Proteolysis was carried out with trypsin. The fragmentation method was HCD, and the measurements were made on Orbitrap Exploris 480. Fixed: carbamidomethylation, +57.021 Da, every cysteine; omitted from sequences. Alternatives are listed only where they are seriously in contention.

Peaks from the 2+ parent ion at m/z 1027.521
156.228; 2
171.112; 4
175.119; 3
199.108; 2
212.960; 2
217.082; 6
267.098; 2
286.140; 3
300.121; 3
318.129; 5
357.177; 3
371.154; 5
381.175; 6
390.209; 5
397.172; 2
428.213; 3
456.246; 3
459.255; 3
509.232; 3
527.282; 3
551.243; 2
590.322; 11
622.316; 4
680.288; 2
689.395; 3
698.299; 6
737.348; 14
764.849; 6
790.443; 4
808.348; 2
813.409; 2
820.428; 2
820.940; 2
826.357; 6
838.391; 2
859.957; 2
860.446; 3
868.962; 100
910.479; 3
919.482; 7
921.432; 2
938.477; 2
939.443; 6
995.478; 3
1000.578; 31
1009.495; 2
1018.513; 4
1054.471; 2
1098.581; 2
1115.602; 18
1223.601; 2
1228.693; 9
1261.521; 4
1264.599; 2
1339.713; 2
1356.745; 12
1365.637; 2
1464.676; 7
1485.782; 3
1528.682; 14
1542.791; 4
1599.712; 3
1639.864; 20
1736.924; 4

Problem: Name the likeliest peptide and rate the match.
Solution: SETPPGEQIDPLTVSLGGTR
Confidence: secure, 99%

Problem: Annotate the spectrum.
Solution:
y1: 175.119
y4: 390.209
y6: 590.322
y7: 689.395
y8: 790.443
y10: 1000.578
y11: 1115.602
y12: 1228.693
y13: 1356.745
y14: 1485.782
y16: 1639.864
y16++: 820.428
y17: 1736.924
y17++: 868.962
y18++: 919.482
b2: 217.082
b3: 318.129
b7: 698.299
b8: 826.357
b9: 939.443
b10: 1054.471
b12: 1264.599
b13: 1365.637
y11-NH3: 1098.581
y13-NH3: 1339.713
y17-H2O++: 859.957
y17-NH3++: 860.446
y18-H2O++: 910.479
b3-H2O: 300.121
b4-H2O: 397.172
b6-H2O: 551.243
b7-H2O: 680.288
b8-H2O: 808.348
b9-H2O: 921.432
prec-H2O++: 1018.513
internal LG: 171.112
internal TP: 199.108
internal PPGE: 381.175
internal GEQI: 428.213
internal PPGEQ: 509.232
internal PPGEQI: 622.316
Further peaks fit a co-eluting peptide: ADVAVAPGIGFGEM[Oxidation]GDDYVR/2 at m/z 1027.98, with b3 286.140, b4 357.177, b5 456.246, b6 527.282, y11 1261.521, y14 1528.682, y15 1599.712